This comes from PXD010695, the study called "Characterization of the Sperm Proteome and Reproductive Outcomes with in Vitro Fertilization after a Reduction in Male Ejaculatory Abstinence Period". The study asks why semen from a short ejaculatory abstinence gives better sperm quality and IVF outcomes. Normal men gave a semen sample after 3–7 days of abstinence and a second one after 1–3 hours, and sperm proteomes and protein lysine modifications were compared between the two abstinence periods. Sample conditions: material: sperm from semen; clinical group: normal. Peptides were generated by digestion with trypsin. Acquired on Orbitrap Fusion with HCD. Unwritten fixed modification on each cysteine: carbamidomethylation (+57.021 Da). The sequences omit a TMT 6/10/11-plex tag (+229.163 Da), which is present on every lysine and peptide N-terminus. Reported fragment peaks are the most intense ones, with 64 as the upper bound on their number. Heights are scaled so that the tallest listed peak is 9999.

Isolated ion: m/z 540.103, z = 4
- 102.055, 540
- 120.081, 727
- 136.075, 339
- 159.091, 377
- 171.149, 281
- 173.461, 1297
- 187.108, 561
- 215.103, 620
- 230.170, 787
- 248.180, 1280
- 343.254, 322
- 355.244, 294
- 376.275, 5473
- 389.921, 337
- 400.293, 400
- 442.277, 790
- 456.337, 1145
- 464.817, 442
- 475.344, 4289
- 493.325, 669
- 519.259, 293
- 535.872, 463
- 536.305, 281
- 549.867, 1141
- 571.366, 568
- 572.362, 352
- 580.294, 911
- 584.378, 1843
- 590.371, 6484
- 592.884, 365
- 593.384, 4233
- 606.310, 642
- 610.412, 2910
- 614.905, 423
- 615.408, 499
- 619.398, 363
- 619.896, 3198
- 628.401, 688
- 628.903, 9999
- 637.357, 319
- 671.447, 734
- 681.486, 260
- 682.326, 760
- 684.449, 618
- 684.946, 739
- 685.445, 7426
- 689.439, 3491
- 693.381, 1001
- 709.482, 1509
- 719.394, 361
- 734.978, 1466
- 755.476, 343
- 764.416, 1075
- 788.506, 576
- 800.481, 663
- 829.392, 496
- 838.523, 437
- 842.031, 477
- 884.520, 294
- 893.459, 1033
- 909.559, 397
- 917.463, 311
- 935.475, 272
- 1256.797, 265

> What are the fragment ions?
y1 376.275; y2 475.344; y3 590.371; y4 689.439; y5 788.506; b3++ 400.293; b4++ 464.817; b5++ 493.325; b6++ 549.867; b7++ 593.384; b8 1256.797; b8++ 628.903; b9++ 685.445; b10++ 734.978; b12++ 842.031; y3-H2O 572.362; b7-H2O++ 584.378; b8-H2O++ 619.896; internal-VD-CO 187.108; internal-VD 215.103; imm(E) 102.055; cleaved tag 230.170

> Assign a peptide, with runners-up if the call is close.
KLVEGLSALVVDVK (secure)

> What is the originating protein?
Thymidine phosphorylase (TYMP, P19971), residues 222 to 235.

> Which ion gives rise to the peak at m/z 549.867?
The signal at m/z 549.867 corresponds to b6++, namely the first 6 residues (KLVEGL), charge 2+.

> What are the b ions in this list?
b3, b4, b5, b6, b7, b8, b9, b10 and b12.

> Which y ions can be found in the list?
y1, y2, y3, y4 and y5.